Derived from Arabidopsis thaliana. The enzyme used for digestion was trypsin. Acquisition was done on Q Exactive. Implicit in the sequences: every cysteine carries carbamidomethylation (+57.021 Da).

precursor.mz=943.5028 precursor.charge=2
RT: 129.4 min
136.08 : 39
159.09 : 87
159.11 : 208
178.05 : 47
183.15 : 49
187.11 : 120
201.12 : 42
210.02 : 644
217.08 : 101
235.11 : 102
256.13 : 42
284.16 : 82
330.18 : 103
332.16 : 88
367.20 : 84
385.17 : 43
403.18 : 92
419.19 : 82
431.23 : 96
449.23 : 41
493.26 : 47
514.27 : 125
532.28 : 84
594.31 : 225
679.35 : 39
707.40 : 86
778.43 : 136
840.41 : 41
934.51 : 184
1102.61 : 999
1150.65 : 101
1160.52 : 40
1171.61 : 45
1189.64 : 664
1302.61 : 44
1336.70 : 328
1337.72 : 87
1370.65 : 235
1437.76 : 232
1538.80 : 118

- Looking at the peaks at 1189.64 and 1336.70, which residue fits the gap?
  Gap: 147.06 | Match: phenylalanine (F) | Residue mass: 147.07

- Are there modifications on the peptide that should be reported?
  No, there is none to report.

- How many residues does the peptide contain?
  Its length is 19 residues.

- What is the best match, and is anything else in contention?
  FSITTFSPAGVAITSTGTK, probability 99%

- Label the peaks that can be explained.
  493.26  y5
594.31  y6
707.40  y7
778.43  y8
934.51  y10
1102.61  y12
1189.64  y13
1336.70  y14
1437.76  y15
1538.80  y16
235.11  b2
449.23  b4
1171.61  y13-H2O
330.18  b3-H2O
431.23  b4-H2O
532.28  b5-H2O
679.35  b6-H2O
201.12  int. SI
256.13  int. SPA
332.16  int. FSP

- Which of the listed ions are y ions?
  y5, y6, y7, y8, y10, y12, y13, y14, y15 and y16.

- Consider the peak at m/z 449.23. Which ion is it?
  The signal at m/z 449.23 is annotated b4: the first 4 residues (FSIT), charge 1+.